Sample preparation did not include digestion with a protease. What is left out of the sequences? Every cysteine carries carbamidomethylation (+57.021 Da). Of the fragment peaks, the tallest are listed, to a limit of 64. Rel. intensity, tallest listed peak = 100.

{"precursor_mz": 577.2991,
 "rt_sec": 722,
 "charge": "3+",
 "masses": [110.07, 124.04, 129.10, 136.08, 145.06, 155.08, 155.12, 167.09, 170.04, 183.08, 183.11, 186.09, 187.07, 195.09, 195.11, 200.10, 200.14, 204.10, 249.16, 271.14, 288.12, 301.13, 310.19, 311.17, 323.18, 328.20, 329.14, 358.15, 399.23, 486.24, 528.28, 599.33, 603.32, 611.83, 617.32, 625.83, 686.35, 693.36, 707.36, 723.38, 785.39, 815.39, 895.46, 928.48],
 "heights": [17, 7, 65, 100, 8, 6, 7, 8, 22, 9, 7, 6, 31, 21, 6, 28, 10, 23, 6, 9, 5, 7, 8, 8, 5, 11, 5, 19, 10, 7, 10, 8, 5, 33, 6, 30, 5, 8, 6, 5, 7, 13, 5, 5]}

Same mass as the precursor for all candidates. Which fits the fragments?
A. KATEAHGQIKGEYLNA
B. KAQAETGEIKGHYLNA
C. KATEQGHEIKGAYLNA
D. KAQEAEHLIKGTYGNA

Result: B, KAQAETGEIKGHYLNA. b and y ion matches: 4 for A, 10 for B, 4 for C and 4 for D.

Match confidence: almost certain
Ion assignments:
ion	m/z
y(2)	204.10
b(2)	200.14
b(3)	328.20
b(4)	399.23
b(5)	528.28
b(7)	686.35
b(8)	815.39
b(9)	928.48
b(12)++	625.83
b(13)++	707.36
y(2)-H2O	186.09
y(2)-NH3	187.07
y(7)-NH3	785.39
b(2)-NH3	183.11
b(3)-H2O	310.19
b(3)-NH3	311.17
b(12)-NH3++	617.32
int GH-CO	167.09
int GH	195.09
int AQ	200.10
int AQA	271.14
int ETG	288.12
int HY	301.13
int KGH	323.18
int QAE	329.14
int GHY	358.15
int KGHY	486.24
imm H	110.07
imm Y	136.08